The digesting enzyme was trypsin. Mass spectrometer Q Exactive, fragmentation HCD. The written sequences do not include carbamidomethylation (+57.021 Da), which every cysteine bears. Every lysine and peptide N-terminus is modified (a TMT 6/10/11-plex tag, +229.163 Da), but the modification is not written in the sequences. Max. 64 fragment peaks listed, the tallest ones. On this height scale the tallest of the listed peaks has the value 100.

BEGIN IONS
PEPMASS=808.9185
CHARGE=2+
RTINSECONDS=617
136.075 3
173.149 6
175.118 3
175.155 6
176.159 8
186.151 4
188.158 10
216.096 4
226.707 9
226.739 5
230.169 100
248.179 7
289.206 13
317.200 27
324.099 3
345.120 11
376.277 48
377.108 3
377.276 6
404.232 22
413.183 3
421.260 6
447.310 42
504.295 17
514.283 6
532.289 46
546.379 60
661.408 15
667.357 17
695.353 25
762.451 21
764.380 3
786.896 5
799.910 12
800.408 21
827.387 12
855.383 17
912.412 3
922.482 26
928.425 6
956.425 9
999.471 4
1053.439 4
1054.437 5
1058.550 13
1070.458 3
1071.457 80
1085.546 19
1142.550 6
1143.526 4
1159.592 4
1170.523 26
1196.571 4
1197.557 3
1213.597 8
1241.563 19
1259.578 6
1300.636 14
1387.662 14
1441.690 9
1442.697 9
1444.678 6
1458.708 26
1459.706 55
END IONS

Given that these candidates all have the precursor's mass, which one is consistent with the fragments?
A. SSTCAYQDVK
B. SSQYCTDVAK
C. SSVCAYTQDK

Option B: SSQYCTDVAK.

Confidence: 99%
Fragment ions:
- 376.277: y1 +K
- 447.310: y2 +A
- 546.379: y3 +V
- 661.408: y4 +D
- 762.451: y5 +T
- 922.482: y6 +C
- 1085.546: y7 +Y
- 1213.597: y8 +Q
- 1300.636: y9 +S
- 317.200: b1 +S
- 404.232: b2 +S
- 532.289: b3 +Q
- 695.353: b4 +Y
- 855.383: b5 +C
- 956.425: b6 +T
- 1071.457: b7 +D
- 1170.523: b8 +V
- 1241.563: b9 +A
- 1196.571: y8-NH3
- 514.283: b3-H2O
- 1053.439: b7-H2O
- 1054.437: b7-NH3
- 289.206: a1
- 504.295: a3
- 667.357: a4
- 827.387: a5
- 928.425: a6
- 799.910: prec-H2O++
- 800.408: prec-NH3++
- 216.096: internal-SQ
- 324.099: internal-YC
- 377.108: internal-CTD
- 136.075: imm(Y)
- 230.169: cleaved tag
- 377.276: y1 isotope
- 1197.557: y8-NH3 isotope